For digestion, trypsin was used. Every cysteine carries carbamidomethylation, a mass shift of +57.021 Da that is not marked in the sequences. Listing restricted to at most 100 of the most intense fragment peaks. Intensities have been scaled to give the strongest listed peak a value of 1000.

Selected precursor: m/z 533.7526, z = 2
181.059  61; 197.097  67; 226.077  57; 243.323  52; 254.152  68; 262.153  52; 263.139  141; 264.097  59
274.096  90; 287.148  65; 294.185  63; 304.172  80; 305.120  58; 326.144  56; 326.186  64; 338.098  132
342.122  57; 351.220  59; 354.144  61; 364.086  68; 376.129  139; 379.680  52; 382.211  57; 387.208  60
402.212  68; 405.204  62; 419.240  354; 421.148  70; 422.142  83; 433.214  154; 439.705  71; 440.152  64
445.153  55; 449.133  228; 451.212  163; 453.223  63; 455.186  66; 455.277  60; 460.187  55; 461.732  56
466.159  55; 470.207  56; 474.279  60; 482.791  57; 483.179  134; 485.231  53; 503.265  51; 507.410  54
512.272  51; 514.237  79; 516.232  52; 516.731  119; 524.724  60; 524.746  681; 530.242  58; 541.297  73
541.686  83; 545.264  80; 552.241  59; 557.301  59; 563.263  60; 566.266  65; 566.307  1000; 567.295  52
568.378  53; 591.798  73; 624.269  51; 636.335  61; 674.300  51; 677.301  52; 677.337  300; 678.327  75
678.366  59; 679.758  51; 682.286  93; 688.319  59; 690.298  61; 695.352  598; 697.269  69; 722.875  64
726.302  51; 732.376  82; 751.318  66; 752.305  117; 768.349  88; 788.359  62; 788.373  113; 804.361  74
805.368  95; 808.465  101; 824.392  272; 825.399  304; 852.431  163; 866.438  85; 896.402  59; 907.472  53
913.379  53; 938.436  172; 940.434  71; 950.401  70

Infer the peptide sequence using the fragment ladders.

The precursor, m/z 533.7526 with charge state 2+, has neutral mass 1065.491 Da.

Series: y; read from: C-terminus; start: water plus a proton (19.018):
y2 263.139: +244.121 = a gap, perhaps F + P, or L/I + M
y3 419.240: +156.101 = R
y4 566.307: +147.067 = F
y5 695.352: +129.045 = E
y6 824.392: +129.040 = E
y7 938.436: +114.044 = N
Step from the final y ion to the whole peptide (MH+): 128.06 = Q

What the steps support is QNEEFR<gap 244.121>; they leave the rest open.

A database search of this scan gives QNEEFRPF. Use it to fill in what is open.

244.121: PF, 244.121 by calculation
Its calculated mass is 1065.488 Da, and the precursor gives 1065.491.

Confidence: confident
Identified fragments: {"263.139": "y2", "354.144": "b3-H2O", "402.212": "y3-NH3", "419.240": "y3", "451.212": "b7(2+)", "483.179": "b4-H2O", "524.746": "precursor-H2O(2+)", "566.307": "y4", "677.337": "y5-H2O", "678.327": "y5-NH3", "695.352": "y5", "804.361": "b6", "824.392": "y6", "938.436": "y7"}